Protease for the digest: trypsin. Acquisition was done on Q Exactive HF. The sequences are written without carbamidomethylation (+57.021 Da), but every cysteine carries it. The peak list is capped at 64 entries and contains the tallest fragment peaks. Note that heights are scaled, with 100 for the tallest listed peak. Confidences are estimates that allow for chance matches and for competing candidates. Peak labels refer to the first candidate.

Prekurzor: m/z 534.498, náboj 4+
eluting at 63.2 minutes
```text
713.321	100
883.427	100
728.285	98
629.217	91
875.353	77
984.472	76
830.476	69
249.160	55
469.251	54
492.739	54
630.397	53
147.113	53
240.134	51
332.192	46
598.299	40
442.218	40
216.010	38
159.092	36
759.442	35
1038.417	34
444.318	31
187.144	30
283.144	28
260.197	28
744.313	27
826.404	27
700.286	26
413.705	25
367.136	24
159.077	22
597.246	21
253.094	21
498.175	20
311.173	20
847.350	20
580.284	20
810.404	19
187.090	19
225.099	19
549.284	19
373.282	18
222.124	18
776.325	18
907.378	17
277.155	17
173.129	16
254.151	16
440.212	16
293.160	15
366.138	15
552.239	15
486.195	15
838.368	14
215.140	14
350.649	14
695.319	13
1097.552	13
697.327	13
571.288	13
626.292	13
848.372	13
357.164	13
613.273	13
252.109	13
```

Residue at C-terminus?
K (lysine).

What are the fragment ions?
[(147.113, "y1"), (332.192, "y3"), (469.251, "y4"), (598.299, "y5"), (713.321, "y6"), (357.164, "y6²⁺"), (826.404, "y7"), (413.705, "y7²⁺"), (883.427, "y8"), (442.218, "y8²⁺"), (984.472, "y9"), (492.739, "y9²⁺"), (1097.552, "y10"), (549.284, "y10²⁺"), (629.217, "b5"), (728.285, "b6"), (875.353, "b7"), (1038.417, "b8"), (580.284, "y5-H2O"), (700.286, "a6"), (159.077, "TG internal"), (187.144, "LT-CO internal"), (215.140, "LT internal"), (225.099, "HD-CO internal"), (249.160, "YL-CO internal"), (252.109, "NH internal"), (253.094, "HD internal"), (277.155, "YL internal"), (367.136, "NHD internal"), (498.175, "MNHD internal")]

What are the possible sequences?
  MMNHDVFYLTGLDEHGQK 99%

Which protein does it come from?
Methionine--tRNA ligase (metG, A0AAX1K2M5), residues 40 to 57.

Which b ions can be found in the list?
b5, b6, b7 and b8.